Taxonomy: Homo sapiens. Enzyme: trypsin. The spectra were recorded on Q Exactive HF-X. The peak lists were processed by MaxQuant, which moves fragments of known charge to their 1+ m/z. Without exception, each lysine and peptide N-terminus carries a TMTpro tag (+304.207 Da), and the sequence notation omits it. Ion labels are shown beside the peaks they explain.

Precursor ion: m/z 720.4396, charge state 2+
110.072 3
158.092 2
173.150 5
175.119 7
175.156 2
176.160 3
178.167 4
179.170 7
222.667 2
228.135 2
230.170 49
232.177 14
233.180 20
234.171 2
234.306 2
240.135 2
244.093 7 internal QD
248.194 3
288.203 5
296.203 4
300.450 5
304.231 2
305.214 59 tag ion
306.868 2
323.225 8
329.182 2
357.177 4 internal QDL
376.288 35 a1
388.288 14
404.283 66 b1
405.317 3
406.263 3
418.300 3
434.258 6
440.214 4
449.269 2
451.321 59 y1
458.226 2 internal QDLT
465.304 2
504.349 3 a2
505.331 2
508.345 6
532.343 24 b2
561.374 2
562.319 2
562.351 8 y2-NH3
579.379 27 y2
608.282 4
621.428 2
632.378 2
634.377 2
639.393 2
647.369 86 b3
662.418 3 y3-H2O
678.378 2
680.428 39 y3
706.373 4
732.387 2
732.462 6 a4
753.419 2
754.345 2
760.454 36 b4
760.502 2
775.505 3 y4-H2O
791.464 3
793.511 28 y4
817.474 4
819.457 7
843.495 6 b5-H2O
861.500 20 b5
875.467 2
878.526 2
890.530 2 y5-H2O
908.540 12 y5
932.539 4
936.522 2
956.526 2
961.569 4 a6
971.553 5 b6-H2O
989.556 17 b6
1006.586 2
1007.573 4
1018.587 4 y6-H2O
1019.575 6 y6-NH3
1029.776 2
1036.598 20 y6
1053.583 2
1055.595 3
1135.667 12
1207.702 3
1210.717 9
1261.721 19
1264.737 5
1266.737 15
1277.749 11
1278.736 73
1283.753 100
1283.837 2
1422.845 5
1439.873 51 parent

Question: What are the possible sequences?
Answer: {"VQDLTQK": 0.90, "VQDITQK": 0.05}
Leucine and isoleucine cannot be told apart here.

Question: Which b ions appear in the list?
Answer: b1, b2, b3, b4, b5 and b6.